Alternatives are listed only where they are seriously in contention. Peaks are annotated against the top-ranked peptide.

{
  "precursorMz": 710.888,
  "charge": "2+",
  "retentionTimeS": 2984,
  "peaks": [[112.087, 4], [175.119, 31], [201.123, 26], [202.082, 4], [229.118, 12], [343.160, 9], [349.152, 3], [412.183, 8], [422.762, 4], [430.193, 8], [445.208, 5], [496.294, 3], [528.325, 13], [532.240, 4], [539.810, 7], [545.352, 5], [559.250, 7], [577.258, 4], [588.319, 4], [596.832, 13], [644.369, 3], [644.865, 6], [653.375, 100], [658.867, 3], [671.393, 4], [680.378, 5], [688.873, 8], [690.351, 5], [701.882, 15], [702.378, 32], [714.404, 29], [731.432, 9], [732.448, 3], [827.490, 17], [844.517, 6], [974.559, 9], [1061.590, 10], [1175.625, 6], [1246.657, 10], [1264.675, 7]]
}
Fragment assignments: 112.087 R-17 immonium, 175.119 y1, 201.123 a2, 202.082 int(NS), 229.118 b2, 343.160 b3, 349.152 int(NSF), 412.183 b4-18, 422.762 y6^2, 430.193 b4, 496.294 y7^2, 528.325 y4-17, 539.810 y8^2, 545.352 y4, 559.250 b5-18, 577.258 b5, 588.319 y9-17^2, 596.832 y9^2, 644.369 y10-18^2, 644.865 y10-17^2, 653.375 y10^2, 690.351 b6, 701.882 p-18^2, 702.378 p-17^2, 714.404 y5-17, 731.432 y5, 827.490 y6-17, 844.517 y6, 974.559 y7-17, 1061.590 y8-17, 1175.625 y9-17, 1246.657 b10
Sequence: DLNSFLWTIRR
Confidence: confident
Formula: C65H101N19O17 | Calculated mass: 1419.7623 Da | Matched intensity: 91% | Precursor neutral mass: 1419.761 Da | Order taken from the database: T8-R10

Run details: Experimental condition: run type: standard. Fragment ions were generated by HCD. Sample: chemically synthesised peptides.